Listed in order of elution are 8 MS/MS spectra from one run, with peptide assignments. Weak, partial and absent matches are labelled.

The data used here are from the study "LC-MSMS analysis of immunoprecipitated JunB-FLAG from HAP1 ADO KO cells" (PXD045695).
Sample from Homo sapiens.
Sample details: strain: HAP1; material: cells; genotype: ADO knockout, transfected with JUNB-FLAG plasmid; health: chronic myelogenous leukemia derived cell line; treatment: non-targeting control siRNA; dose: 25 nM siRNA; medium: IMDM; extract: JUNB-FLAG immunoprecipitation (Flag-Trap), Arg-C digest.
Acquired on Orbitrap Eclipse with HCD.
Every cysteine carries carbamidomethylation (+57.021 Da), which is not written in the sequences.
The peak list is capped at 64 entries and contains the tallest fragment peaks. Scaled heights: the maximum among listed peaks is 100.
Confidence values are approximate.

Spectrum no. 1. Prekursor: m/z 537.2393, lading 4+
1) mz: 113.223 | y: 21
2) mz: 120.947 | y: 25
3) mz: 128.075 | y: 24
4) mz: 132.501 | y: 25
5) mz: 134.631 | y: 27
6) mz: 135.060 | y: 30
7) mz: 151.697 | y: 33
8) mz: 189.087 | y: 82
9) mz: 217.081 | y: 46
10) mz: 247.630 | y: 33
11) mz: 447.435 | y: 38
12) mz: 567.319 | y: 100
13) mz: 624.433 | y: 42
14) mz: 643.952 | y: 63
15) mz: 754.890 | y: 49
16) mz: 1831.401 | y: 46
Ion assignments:
567.319	y9++
754.890	y12++ +CNT
643.952	y15+++ +CNM[Oxidation]
217.081	b2+ +SE
189.087	a2+
Possible identities: {"SECNM[Oxidation]CNTPKYAKLEER": "60%"}
Observed mass: 2144.928 Da

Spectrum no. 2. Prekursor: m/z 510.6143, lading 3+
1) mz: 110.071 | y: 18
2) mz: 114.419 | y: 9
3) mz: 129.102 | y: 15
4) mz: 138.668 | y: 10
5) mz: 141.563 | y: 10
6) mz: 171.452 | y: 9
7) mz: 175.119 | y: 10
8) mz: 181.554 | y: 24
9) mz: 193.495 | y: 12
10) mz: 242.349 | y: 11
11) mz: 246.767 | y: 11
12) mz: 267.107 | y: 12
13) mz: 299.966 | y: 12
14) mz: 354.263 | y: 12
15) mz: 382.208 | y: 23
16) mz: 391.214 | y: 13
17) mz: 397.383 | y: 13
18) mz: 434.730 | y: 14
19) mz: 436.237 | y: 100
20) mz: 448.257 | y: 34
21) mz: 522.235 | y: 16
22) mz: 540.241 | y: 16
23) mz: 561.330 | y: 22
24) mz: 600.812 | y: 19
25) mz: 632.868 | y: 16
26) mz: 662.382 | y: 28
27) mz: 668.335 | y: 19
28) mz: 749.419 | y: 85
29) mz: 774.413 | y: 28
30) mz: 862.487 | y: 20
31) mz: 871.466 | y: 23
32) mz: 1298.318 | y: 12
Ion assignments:
175.119	y1+ +R
448.257	y4+ +SSV
561.330	y5+ +I
662.382	y6+ +T
749.419	y7+ +S
862.487	y8+ +I
267.107	b2+ +HE
540.241	b5+ +SVS
668.335	b6+ +K
391.214	b7++ +I
434.730	b8++ +S
522.235	b5-H2O+
382.208	b7-H2O++
110.071	Imm-H
Possible identities: {"HESVSKISTISSVR": "99%"}
Modifications: none
Elemental formula: C64H112N20O23
Bonds covered: 8 of 13
Observed mass: 1528.821 Da

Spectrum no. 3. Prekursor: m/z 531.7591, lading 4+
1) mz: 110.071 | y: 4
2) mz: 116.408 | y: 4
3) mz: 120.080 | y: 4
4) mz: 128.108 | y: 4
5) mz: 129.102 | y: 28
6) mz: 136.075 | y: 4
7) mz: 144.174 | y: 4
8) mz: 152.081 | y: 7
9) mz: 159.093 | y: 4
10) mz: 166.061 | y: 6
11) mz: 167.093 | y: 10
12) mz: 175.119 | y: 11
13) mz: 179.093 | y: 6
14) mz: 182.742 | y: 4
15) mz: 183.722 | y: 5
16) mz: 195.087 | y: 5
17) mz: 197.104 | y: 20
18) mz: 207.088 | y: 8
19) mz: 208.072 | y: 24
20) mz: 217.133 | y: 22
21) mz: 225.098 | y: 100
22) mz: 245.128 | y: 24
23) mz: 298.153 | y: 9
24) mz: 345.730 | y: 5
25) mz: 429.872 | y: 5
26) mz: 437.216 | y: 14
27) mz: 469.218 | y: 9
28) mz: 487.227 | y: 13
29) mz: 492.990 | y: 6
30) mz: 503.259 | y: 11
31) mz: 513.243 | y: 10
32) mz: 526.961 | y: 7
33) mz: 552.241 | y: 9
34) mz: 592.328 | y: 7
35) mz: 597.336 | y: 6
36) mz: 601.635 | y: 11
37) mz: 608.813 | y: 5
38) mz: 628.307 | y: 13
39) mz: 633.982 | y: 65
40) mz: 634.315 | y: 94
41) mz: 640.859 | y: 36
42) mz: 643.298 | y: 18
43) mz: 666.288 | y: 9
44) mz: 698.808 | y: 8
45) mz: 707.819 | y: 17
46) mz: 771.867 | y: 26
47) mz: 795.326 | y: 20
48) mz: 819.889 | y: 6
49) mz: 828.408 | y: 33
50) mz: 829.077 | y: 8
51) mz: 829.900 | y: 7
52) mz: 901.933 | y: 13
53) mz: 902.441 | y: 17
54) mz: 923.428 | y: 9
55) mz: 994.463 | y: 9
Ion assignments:
175.119	y1+ +R
437.216	y3+ +FD
552.241	y4+ +D
666.288	y5+ +N
795.326	y6+ +E
923.428	y7+ +K
994.463	y8+ +A
643.298	y10++ +YQ
707.819	y11++ +E
771.867	y12++ +K
828.408	y13++ +I
901.933	y14++ +F
601.635	y14+++
633.982	y15+++ +P
225.098	b2+ +SH
469.218	b4+ +PF
698.808	y11-H2O++
819.889	y13-NH3++
207.088	b2-H2O+
197.104	a2+
217.133	int(PF-CO)
245.128	int(PF)
110.071	Imm-H
120.080	Imm-F
136.075	Imm-Y
634.315	y15+++ iso1
902.441	y14++ iso1
Possible identities: {"SHPFIKEYQAKENDFDR": "99%"}
Modifications: none
Elemental formula: C95H138N26O30
Bonds covered: 13 of 16
Observed mass: 2123.007 Da

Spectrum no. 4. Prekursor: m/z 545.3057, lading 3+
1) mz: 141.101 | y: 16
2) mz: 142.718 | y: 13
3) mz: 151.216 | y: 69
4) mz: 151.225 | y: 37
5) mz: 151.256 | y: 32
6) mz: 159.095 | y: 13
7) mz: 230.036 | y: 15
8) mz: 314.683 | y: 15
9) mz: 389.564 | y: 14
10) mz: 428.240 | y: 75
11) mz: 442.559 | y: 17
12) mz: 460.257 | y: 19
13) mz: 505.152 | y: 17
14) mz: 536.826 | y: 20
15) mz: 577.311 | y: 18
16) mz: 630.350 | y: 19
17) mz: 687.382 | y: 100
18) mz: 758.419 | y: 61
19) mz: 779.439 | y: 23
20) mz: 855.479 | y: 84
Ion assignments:
460.257	y4+
630.350	y6+ +GL
687.382	y7+ +G
758.419	y8+ +A
855.479	y9+ +P
428.240	y9++
779.439	b7+
Possible identities: {"HSKLLAEPAGGLVGER": "90%"}
Modifications: none
Elemental formula: C71H120N22O22
Bonds covered: 5 of 15
Observed mass: 1632.895 Da

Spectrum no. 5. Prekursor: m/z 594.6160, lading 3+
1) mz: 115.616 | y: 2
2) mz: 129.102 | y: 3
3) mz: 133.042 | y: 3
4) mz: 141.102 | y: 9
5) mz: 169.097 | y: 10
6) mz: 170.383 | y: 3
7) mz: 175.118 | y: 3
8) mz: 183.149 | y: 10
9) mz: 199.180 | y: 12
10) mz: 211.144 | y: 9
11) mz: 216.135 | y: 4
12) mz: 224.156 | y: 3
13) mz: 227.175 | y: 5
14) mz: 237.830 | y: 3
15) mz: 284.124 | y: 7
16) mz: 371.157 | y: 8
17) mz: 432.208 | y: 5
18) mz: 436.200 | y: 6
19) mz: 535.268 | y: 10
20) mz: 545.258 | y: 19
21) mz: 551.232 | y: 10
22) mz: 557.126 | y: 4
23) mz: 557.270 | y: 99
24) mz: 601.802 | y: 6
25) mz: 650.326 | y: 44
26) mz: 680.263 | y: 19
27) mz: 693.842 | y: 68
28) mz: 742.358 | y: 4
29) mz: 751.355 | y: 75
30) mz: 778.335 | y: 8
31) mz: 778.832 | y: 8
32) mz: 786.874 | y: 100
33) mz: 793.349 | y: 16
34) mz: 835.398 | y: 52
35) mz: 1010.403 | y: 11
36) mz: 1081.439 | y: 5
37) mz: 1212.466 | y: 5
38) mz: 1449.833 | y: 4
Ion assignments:
175.118	y1+ +R
436.200	y3+ +CT
680.263	y5+ +ED
793.349	y6+ +L
1010.403	y8+ +GC
1081.439	y9+ +A
1212.466	y10+ +M
778.335	y13++ +SKQ
227.175	b2+ +LL
199.180	a2+
133.042	Imm-C(cam)
778.832	y13++ iso1
Possible identities: {"LLSKQMAGCLEDCTR": "90%"}
Modifications: only the fixed ones
Elemental formula: C71H124N22O25S3
Bonds covered: 8 of 14
Observed mass: 1780.826 Da

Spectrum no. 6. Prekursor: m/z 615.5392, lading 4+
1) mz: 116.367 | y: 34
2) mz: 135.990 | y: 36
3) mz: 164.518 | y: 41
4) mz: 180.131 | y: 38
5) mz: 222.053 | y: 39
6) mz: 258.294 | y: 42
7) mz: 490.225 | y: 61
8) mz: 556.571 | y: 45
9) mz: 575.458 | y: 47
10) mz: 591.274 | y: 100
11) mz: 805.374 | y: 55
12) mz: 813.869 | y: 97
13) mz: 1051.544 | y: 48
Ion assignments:
490.225	y4+
591.274	y5+ +T
813.869	b14++
805.374	b14-NH3++
Possible identities: {"VNSCVKSDEHVLEELETEGER": "60%"}
Observed mass: 2458.128 Da

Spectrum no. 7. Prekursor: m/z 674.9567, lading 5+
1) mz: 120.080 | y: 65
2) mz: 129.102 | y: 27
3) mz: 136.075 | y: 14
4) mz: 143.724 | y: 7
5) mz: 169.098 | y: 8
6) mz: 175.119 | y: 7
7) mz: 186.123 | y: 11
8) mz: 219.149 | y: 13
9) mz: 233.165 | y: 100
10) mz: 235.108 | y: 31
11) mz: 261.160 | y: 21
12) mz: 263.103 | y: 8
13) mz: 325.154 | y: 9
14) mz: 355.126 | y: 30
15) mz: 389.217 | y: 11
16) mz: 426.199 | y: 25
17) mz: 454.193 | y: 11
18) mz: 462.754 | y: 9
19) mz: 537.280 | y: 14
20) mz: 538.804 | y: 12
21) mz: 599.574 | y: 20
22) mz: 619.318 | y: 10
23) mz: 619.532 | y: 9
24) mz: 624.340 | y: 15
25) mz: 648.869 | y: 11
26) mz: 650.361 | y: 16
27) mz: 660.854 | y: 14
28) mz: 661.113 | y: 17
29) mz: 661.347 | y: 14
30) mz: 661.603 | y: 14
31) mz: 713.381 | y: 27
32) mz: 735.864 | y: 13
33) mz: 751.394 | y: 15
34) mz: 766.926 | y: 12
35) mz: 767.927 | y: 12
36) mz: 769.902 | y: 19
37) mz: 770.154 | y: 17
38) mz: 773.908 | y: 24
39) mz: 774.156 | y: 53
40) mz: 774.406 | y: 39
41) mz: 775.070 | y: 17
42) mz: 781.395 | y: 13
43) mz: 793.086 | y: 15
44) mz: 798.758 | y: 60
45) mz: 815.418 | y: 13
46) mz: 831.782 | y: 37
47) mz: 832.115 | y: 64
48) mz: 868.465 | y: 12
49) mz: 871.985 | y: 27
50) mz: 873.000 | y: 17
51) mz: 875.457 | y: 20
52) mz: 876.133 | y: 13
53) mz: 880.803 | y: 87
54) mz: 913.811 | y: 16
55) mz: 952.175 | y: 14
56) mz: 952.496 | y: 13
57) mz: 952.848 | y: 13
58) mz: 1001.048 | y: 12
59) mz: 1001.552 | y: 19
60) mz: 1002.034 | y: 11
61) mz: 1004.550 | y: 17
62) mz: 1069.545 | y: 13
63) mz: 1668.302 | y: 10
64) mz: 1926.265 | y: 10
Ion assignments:
175.119	y1+ +R
537.280	y5+
650.361	y6+ +L
1004.550	y9+ +PKE
766.926	y14++
871.985	y16++ +PL
1001.048	y19++ +NGS
713.381	y20+++ +H
751.394	y21+++ +N
775.070	y22+++ +A
798.758	y23+++ +A
831.782	y24+++ +V
880.803	y25+++ +F
913.811	y26+++ +V
261.160	b2+ +FI
389.217	b3+ +Q
233.165	a2+
169.098	int(AP)
235.108	int(SF)
120.080	Imm-F
832.115	y24+++ iso1
1001.552	y19++ iso1
Possible identities: {"FIQENVFVAANHNGSPLSIKEAPKELSFGAR": "99%"}
Modifications: none
Elemental formula: C152H236N42O45
Bonds covered: 16 of 30
Observed mass: 3369.747 Da

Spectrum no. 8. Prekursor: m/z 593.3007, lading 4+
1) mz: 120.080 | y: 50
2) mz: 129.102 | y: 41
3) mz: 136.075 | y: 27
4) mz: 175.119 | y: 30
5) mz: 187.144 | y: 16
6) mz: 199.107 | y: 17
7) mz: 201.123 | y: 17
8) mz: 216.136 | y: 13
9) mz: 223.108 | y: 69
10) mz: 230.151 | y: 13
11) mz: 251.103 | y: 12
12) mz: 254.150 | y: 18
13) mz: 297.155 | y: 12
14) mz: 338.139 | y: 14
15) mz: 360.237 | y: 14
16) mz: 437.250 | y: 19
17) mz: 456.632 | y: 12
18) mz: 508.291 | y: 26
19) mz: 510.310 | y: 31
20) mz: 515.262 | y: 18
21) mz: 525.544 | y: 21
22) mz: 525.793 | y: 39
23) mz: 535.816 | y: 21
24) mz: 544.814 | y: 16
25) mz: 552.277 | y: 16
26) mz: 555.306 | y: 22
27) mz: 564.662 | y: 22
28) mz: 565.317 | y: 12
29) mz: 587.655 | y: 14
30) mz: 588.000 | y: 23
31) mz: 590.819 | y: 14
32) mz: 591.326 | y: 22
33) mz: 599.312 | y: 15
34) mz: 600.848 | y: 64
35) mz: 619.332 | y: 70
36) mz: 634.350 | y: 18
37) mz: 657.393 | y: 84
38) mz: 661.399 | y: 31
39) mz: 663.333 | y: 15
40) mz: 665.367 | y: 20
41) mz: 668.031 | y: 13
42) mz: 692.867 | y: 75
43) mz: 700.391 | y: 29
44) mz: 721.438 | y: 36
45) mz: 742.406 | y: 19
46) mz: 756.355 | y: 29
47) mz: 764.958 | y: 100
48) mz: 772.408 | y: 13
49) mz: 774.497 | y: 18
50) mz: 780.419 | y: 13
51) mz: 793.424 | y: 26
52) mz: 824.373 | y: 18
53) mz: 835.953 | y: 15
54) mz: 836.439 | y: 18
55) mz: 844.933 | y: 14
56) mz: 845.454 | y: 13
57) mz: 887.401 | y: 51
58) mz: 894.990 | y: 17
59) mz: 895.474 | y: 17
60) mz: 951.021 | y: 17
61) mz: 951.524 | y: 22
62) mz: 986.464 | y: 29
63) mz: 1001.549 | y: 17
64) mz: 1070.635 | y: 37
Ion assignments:
175.119	y1+ +R
437.250	y3+ +VY
552.277	y4+ +D
665.367	y5+ +I
793.424	y6+ +Q
555.306	y9++ +STK
590.819	y10++ +A
619.332	y11++ +G
692.867	y12++ +F
742.406	y13++ +V
230.151	b2+ +KT
756.355	b6+
887.401	b7+ +M
986.464	b8+ +V
120.080	Imm-F
136.075	Imm-Y
Possible identities: {"KTYTFDMVFGASTKQIDVYR": "99%"}
Modifications: none
Elemental formula: C108H164N26O32S
Bonds covered: 12 of 19
Observed mass: 2369.174 Da